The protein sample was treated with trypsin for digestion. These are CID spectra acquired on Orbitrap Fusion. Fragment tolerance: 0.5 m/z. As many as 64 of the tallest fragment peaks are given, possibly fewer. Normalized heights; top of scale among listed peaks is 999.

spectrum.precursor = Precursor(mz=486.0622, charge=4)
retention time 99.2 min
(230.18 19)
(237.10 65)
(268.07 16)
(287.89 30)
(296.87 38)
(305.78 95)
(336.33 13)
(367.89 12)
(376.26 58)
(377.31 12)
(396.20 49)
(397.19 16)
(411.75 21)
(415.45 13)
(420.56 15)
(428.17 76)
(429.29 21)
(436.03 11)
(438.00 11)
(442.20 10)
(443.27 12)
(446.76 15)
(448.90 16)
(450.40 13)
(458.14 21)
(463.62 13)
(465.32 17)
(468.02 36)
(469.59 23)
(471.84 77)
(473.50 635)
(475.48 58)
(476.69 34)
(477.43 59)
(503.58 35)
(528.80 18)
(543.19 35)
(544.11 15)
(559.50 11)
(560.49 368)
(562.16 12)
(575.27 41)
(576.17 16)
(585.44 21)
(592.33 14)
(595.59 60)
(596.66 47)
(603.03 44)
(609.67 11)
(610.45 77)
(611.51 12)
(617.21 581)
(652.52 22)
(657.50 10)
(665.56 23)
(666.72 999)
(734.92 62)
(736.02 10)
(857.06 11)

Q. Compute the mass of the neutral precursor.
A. (m/z − 1.00728) × 4 = 1940.220 Da.

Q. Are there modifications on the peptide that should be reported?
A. Yes, report a TMT 6/10/11-plex tag on the N-terminus, a TMT 6/10/11-plex tag on K1 and a TMT 6/10/11-plex tag on K11.

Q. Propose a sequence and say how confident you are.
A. (+229.16)-K(+229.16)FGTINIVHPK(+229.16)
Reliability: confident

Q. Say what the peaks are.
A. {"666.72": "b8^2", "473.50": "y2", "617.21": "b7^2", "560.49": "b6^2", "305.78": "y3^2", "610.45": "y3", "376.26": "y1", "503.58": "b5^2", "611.51": "y3 M+1", "377.31": "y1 M+1"}

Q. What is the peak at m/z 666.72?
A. m/z 666.72 is identified as b8^2, representing the first 8 residues (KFGTINIV), charge 2+.

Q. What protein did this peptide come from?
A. Phosphoserine aminotransferase (PSAT1, Q9Y617), residues 117 to 127.